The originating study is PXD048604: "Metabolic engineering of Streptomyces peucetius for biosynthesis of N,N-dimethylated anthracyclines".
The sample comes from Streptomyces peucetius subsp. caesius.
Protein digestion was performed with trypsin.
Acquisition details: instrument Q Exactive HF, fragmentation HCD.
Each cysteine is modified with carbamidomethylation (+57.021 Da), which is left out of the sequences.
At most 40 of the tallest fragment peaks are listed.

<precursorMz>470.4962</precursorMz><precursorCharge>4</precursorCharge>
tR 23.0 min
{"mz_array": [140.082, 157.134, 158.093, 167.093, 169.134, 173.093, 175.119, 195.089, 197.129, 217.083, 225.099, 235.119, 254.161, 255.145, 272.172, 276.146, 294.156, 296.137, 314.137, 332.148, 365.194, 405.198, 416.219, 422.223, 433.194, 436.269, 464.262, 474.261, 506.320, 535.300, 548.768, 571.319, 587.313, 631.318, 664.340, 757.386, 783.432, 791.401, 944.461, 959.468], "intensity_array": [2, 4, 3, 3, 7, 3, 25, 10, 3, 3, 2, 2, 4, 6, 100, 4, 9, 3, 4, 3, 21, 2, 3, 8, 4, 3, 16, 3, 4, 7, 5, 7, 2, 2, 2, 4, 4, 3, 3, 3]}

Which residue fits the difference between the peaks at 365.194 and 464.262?
It works out to 99.068, which fits valine (V) (residue mass 99.068).

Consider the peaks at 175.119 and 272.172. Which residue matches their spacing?
The gap is 97.053, which matches proline (P), residue mass 97.053.

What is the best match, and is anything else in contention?
HGVAVAETGHHPVVTDPR
How sure: near certain, 99%

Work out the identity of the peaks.
y1-NH3	158.093
a2	167.093
internal PV-CO	169.134
y1	175.119
b2	195.089
internal PV	197.129
internal TD	217.083
internal HP	235.119
y2-H2O	254.161
y2-NH3	255.145
y2	272.172
b3-H2O	276.146
b3	294.156
internal TGH	296.137
internal TDP	314.137
internal GHH	332.148
b4	365.194
internal TGHH	433.194
a5	436.269
b5	464.262
b6	535.300
b11++	548.768
y5	587.313
b7	664.340
y7	783.432
b10	959.468